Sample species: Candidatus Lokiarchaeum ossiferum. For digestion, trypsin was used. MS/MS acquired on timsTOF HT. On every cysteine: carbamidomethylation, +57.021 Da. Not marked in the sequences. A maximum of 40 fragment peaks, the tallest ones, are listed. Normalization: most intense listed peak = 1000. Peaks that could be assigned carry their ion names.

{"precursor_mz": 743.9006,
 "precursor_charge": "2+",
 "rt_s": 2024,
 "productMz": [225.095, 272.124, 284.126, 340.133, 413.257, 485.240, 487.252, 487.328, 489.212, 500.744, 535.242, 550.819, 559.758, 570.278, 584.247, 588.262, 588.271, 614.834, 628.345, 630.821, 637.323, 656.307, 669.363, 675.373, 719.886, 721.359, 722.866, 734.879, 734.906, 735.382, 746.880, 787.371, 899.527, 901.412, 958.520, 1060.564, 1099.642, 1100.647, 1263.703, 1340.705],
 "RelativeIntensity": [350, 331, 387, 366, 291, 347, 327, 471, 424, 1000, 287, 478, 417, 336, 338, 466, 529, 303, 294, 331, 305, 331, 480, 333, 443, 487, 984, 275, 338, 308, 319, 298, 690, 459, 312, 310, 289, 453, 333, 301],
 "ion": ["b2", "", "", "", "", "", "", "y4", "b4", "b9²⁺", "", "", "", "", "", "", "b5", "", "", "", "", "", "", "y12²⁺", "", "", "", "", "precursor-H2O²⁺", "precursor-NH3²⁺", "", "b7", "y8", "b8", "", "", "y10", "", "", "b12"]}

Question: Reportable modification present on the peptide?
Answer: Modifications to report: none.

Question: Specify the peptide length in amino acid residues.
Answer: 13 amino acid residues.

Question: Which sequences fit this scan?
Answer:
* HSYTVQANVILNK, 99%

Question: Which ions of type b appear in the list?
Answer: b2, b4, b5, b7, b8, b9 and b12.

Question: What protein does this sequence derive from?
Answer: 2,3,4,5-tetrahydropyridine-2,6-dicarboxylate N-acetyltransferase (NEF87_003613, A0ABY6HVG8), residues 6 to 18.

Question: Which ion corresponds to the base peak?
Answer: The peak at m/z 500.744 is b9²⁺: the first 9 residues (HSYTVQANV), charge 2+.